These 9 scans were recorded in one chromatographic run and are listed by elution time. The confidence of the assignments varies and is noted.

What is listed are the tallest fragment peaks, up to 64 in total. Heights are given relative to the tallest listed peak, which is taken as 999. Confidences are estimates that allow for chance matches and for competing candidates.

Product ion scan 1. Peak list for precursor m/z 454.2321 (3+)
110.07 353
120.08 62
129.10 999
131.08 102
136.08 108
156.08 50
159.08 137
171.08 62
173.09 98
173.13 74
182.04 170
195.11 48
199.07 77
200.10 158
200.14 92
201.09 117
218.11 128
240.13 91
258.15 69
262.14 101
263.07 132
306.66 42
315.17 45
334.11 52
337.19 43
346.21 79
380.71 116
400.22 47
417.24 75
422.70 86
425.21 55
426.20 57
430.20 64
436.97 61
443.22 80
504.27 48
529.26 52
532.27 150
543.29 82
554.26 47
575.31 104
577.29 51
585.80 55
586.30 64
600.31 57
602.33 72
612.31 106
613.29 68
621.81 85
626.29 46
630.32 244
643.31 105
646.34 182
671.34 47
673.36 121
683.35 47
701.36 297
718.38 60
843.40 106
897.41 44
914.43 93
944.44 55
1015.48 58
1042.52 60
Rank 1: TGDRISAQDAKQA
Certainty: very strong
Modifications: none | Organism: Homo sapiens | Measured neutral mass: 1359.674 Da
Ion assignments:
a2 131.08
b2 159.08
y2-H2O 200.10
y2-NH3 201.09
y2 218.11
b6-H2O++ 306.66
int DAK 315.17
y3 346.21
y4-NH3 400.22
y4 417.24
b4 430.20
int QDAK 443.22
y5 532.27
b5 543.29
a6 602.33
b6-H2O 612.31
b6-NH3 613.29
y12-NH3++ 621.81
b6 630.32
y6-NH3 643.31
a7 673.36
b7-H2O 683.35
b7 701.36
b9 944.44
b10 1015.48

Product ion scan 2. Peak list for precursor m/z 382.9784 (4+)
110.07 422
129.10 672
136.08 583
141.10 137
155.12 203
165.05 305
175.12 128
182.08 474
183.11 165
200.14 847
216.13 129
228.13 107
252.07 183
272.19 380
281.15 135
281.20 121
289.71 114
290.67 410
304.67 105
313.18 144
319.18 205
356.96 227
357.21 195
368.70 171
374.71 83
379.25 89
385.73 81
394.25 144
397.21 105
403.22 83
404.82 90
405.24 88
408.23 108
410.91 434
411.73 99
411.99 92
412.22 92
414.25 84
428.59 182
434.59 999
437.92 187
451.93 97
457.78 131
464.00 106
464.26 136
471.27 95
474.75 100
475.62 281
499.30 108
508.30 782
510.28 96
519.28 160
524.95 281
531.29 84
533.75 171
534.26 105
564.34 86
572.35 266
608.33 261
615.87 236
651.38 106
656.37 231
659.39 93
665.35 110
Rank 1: NIASKTQKDVIRR
Certainty: very strong
Modifications: none | Organism: Homo sapiens | Measured neutral mass: 1527.884 Da
Ion assignments:
y1 175.12
a2 200.14
b2 228.13
y4++ 272.19
y10+++ 410.91
y11+++ 434.59
y7++ 457.78
y8-H2O++ 499.30
y8++ 508.30
y9++ 572.35
y10++ 615.87
y11++ 651.38

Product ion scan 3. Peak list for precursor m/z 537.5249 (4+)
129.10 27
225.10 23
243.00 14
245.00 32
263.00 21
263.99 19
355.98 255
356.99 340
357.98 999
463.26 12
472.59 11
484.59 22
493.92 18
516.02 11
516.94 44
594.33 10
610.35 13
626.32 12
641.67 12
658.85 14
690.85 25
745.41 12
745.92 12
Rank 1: SHSSMQNGVKVYNSRRPIS
Certainty: weak
Measured neutral mass: 2146.070 Da
Ion assignments:
b2 225.10
y10++ 610.35
y17+++ 641.67
y13++ 745.41
y13++ isotope 745.92

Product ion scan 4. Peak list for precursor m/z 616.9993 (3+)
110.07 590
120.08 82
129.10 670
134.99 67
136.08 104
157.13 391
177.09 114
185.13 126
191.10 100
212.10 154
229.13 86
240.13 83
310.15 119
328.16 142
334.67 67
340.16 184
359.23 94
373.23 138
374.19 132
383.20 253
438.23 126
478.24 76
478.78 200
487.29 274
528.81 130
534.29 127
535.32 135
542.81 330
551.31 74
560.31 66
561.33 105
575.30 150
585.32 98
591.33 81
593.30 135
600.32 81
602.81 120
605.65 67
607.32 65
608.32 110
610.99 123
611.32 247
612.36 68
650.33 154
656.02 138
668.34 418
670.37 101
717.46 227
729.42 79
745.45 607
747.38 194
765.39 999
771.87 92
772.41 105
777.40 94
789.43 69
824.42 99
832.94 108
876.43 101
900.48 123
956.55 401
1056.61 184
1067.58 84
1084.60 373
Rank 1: ALGHRPIPNQPPTAAHTA
Certainty: strong
Modifications: none | Organism: Homo sapiens | Measured neutral mass: 1847.976 Da
Ion assignments:
H immonium 110.07
a2 157.13
b2 185.13
y2 191.10
int PN 212.10
y3-H2O 310.15
y3 328.16
y7++ 334.67
int PNQ 340.16
b7++ 373.23
y8-H2O++ 374.19
y8++ 383.20
int PPTAA 438.23
b9++ 478.78
b10-NH3++ 534.29
b5 535.32
b10++ 542.81
int PPTAAH 575.30
b11++ 591.33
y12-H2O++ 600.32
precursor-H2O+++ 610.99
precursor-NH3+++ 611.32
y7-H2O 650.33
y7 668.34
a7 717.46
b7 745.45
y8-H2O 747.38
y8 765.39
y16-NH3++ 824.42
y16++ 832.94
y9-NH3 876.43
b9 956.55
a10 1056.61
b10-NH3 1067.58
b10 1084.60

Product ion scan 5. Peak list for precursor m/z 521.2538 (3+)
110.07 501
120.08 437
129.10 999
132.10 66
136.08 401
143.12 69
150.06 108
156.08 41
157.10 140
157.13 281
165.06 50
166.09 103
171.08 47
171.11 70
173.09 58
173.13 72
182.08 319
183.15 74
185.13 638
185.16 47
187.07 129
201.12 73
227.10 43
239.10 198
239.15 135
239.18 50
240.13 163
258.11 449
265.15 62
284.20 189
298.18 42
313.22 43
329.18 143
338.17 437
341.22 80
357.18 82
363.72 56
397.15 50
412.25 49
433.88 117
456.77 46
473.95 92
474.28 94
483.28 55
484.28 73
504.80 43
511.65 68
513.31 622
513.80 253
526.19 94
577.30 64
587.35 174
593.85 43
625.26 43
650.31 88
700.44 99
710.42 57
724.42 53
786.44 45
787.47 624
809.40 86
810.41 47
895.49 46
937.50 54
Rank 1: HGSDEVKFRQDLM
Certainty: strong
Modifications: none | Organism: Homo sapiens | Measured neutral mass: 1560.740 Da
Ion assignments:
H immonium 110.07
F immonium 120.08
y1 150.06
b4 397.15
b5 526.19
b6 625.26
b11++ 650.31
y6 809.40
y7 937.50

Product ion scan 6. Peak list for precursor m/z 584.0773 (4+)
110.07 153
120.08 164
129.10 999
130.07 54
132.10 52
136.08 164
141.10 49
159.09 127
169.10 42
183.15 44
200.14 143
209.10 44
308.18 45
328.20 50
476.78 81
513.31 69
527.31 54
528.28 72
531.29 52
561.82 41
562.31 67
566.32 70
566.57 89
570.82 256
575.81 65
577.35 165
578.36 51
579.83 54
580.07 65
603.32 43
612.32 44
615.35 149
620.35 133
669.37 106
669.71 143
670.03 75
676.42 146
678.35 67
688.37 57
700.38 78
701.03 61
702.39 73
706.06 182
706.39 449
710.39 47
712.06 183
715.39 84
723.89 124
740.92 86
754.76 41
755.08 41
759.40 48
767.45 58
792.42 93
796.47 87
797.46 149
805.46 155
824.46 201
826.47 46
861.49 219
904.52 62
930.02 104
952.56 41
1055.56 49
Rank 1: AKQFHQLYREKVEVFRALA
Certainty: very strong
Modifications: none | Organism: Homo sapiens | Measured neutral mass: 2332.280 Da
Ion assignments:
H immonium 110.07
F immonium 120.08
Y immonium 136.08
b2 200.14
b3 328.20
y18++++ 566.32
y18++++ isotope 566.57
y5 577.35
precursor-NH3++++ 579.83
precursor-NH3++++ isotope 580.07
b5 612.32
y15+++ 620.35
y16+++ 669.37
y16+++ isotope 669.71
y6 676.42
b11-H2O++ 706.39
y17+++ 712.06
b11++ 715.39
y12++ 740.92
y13++ 797.46
y7 805.46
y14++ 861.49
y8 904.52
y15++ 930.02

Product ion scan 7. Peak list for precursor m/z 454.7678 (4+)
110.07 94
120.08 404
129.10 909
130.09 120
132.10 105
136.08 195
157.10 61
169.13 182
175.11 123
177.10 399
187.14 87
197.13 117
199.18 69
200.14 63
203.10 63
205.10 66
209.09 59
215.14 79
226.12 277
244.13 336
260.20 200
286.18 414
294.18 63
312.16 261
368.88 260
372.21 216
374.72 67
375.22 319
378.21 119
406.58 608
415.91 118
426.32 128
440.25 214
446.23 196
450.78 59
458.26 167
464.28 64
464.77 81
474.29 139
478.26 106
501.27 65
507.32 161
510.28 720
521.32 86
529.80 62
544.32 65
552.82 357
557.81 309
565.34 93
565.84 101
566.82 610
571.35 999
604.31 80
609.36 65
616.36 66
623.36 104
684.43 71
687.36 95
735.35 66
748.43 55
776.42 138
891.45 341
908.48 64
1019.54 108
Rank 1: GFKRMGVDKIIPVDKL
Certainty: very strong
Modifications: none | Organism: Homo sapiens | Measured neutral mass: 1815.042 Da
Ion assignments:
F immonium 120.08
int GV-CO 129.10
y1 132.10
int GV 157.10
int PV-CO 169.13
a2 177.10
int PV 197.13
b2 205.10
int DK 244.13
y2 260.20
y5++ 286.18
int PVD 312.16
y3 375.22
b10+++ 378.21
b11+++ 415.91
int PVDK 440.25
b8++ 446.23
y4 474.29
b9-H2O++ 501.27
b9++ 510.28
b10-H2O++ 557.81
b10++ 566.82
y5 571.35
b11++ 623.36
y6 684.43
a7 748.43
b7 776.42
b8 891.45
b9 1019.54

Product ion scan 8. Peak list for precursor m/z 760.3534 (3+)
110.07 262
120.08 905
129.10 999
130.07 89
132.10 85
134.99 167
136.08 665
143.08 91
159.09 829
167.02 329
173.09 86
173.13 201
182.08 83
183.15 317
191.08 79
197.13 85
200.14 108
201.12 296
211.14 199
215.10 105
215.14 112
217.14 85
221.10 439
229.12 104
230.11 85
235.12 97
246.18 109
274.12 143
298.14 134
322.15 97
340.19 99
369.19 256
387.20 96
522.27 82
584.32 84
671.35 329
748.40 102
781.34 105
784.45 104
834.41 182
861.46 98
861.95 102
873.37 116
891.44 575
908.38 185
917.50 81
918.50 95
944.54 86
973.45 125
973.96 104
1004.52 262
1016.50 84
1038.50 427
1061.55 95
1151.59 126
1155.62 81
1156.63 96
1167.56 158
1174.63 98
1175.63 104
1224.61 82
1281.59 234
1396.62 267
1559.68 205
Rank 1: ISWYDNEFGYSNRVVDLMA
Certainty: very strong
Modifications: none | Organism: Homo sapiens | Measured neutral mass: 2278.038 Da
Ion assignments:
F immonium 120.08
Y immonium 136.08
W immonium 159.09
a2 173.13
b2 201.12
y2 221.10
b3-H2O 369.19
b3 387.20
b7 908.38
y8 917.50
y8 isotope 918.50
b16++ 973.45
y9 1004.52
y11 1224.61

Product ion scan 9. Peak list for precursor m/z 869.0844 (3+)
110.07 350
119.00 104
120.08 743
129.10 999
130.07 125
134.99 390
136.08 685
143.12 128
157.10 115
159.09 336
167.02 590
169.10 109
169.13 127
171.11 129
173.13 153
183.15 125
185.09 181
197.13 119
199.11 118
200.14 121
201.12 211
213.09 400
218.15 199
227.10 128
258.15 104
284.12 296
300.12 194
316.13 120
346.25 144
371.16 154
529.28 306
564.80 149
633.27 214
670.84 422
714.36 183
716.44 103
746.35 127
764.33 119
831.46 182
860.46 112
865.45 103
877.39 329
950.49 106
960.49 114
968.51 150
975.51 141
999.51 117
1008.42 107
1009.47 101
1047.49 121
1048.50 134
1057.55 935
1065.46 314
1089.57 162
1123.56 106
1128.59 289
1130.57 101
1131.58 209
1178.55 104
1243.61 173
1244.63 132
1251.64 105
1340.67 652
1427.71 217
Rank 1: MPSWFDLMGLSPDAPEDEAGIKKA
Certainty: very strong
Modifications: none | Organism: Homo sapiens | Measured neutral mass: 2604.231 Da
Ion assignments:
F immonium 120.08
int GL-CO 143.12
int PS-CO 157.10
W immonium 159.09
int AP 169.10
int GL 171.11
int PS 185.09
int PE-CO 199.11
y2-H2O 200.14
y2-NH3 201.12
int PD 213.09
y2 218.15
int PE 227.10
int GLS 258.15
int PDA 284.12
int SPD 300.12
b3 316.13
y3 346.25
int SPDA 371.16
y10++ 529.28
y11++ 564.80
y13++ 670.84
y14++ 714.36
y7 716.44
int PSWFDL 746.35
y8 831.46
b7 877.39
y9 960.49
b8 1008.42
y10 1057.55
b9 1065.46
y11 1128.59
b10 1178.55
y12 1243.61
y13 1340.67
y14 1427.71

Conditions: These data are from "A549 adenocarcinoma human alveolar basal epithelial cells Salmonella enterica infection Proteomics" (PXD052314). Organisms in this study: Escherichia coli and Homo sapiens. A549 cells infected with Salmonella enterica; MAPP proteasome-peptide isolation, proteasome pull-down and whole-cell extract; trypsin digestion for shotgun; label-free LC-MS/MS on Orbitrap Exploris 480. Sample conditions: strain: A549; material: cells. The peptides were not produced by a protease digestion step. Fragmentation by HCD; spectra measured on Orbitrap Exploris 480.